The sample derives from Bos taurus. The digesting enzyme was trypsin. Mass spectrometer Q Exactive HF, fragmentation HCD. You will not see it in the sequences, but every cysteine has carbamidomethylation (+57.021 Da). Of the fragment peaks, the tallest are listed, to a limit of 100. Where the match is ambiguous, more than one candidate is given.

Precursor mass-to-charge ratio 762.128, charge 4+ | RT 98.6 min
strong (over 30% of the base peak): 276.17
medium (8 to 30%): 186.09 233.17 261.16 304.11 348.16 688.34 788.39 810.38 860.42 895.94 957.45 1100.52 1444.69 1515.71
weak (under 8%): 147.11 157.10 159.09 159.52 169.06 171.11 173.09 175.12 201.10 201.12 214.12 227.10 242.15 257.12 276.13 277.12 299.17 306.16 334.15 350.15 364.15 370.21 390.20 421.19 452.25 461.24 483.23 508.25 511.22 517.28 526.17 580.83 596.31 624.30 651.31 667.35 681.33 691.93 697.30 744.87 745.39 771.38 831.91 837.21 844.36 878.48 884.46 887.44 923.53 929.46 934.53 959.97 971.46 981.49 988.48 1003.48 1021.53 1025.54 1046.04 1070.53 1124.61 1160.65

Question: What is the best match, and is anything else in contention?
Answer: IFEAYWFLGQAGSSIPSTWPRPYDTR
How sure: 99%

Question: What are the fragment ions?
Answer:
159.09,imm W
171.11,internal LG
175.12,y1
186.09,internal GQ
201.12,internal SI
233.17,a2
257.12,internal GQA
261.16,b2
276.17,y2
277.12,internal FE
299.17,internal LGQ
306.16,internal WF-CO
334.15,internal WF
348.16,internal FEA
350.15,internal YW
364.15,internal EAY
370.21,internal LGQA
390.20,b3
421.19,internal AYW
461.24,b4
511.22,internal FEAY
624.30,b5
651.31,y5
688.34,y11++
788.39,y13++
810.38,b6
831.91,y14++
860.42,y15++
887.44,y7-NH3
895.94,y16++
929.46,a7
957.45,b7
959.97,y17++
988.48,y18++
1070.53,b8